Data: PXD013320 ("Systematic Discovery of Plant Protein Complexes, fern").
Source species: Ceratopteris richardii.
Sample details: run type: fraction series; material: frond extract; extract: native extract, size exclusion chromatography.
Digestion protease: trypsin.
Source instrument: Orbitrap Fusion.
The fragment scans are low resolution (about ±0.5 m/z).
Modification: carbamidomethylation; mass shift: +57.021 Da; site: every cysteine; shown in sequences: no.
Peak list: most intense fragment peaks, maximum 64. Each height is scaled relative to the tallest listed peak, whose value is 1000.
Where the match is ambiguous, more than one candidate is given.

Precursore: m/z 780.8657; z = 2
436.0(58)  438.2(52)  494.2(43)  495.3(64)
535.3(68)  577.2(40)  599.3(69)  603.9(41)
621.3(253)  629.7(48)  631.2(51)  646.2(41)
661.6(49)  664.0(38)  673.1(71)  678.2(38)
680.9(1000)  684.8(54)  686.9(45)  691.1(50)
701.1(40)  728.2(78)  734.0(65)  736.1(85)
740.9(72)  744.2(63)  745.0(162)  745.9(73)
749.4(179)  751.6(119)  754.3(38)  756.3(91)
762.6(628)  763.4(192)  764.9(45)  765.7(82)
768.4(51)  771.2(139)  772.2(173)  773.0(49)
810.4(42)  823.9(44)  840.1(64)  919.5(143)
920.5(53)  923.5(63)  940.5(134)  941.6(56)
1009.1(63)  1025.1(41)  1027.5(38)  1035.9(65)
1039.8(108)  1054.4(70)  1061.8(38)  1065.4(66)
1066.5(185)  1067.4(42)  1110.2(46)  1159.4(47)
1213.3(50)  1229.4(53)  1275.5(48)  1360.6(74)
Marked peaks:
495.3	b4
621.3	y5
680.9	y11++
756.3	b6
810.4	b7-NH3
919.5	y8
920.5	y8 isotope
923.5	b8-NH3
940.5	b8
941.6	b8 isotope
1027.5	b9
1066.5	y9
1067.4	y9 isotope
1360.6	y11
Top candidate: SIFM(ox)FNALSEEEK
Estimated probability: 99%
PTMs: oxidation on M4; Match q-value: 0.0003; Protein's organism: Ceratopteris richardii; Measured neutral mass: 1559.717 Da; Stretches of unproven order: S1-I2, F3-M4, A7-L8, E10-K13